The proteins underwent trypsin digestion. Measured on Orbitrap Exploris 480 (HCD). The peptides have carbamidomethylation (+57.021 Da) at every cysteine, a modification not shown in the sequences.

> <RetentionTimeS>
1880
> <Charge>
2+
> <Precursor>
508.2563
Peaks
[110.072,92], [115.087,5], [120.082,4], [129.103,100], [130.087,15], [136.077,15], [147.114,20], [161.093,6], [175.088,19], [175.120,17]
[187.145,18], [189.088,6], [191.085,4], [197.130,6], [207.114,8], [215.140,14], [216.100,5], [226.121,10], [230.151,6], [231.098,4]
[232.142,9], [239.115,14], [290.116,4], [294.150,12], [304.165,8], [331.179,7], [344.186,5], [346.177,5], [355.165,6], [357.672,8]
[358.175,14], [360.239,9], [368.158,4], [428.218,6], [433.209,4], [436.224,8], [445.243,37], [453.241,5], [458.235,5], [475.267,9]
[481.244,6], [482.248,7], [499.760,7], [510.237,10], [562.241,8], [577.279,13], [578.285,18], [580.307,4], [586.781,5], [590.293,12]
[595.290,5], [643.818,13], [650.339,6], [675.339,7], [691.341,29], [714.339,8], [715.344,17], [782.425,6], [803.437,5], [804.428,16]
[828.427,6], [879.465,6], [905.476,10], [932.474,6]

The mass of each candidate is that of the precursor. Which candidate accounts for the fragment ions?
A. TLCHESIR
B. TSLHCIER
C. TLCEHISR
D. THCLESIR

The answer is B, TSLHCIER. The number of matched b and y ions is 2 for A, 6 for B, 2 for C and 2 for D.

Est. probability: 0.95
Identified fragments: 110.072: imm H | 161.093: a2 | 175.120: y1 | 189.088: b2 | 304.165: y2 | 357.672: y5^2+ | 577.279: y4 | 714.339: y5